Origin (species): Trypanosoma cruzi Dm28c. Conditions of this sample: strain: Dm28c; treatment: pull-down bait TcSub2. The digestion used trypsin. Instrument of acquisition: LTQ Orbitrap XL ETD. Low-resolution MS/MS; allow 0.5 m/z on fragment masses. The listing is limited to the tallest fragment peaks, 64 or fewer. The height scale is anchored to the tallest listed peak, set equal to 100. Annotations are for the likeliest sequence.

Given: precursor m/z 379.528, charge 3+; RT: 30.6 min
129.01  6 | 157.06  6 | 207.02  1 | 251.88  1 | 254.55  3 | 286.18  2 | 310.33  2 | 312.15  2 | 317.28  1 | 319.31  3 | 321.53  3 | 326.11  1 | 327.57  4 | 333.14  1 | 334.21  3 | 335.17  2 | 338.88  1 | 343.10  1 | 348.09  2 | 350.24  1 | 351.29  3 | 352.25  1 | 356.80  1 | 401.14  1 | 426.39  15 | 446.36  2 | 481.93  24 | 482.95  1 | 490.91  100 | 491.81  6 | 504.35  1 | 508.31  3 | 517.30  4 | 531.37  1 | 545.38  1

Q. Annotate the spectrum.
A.
129.01 a2
310.33 y5-H2O(2+)
319.31 y5(2+)
426.39 y7(2+)
481.93 b9(2+) or y8-H2O(2+)
490.91 y8(2+)
508.31 y4

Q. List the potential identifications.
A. GVEDVEPVHR 0.99

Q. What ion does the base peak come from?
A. It is y8(2+) at m/z 490.91: the last 8 residues (EDVEPVHR), charge 2+.

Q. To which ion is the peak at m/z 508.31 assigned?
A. m/z 508.31 = y4; the last 4 residues (PVHR), charge 1+.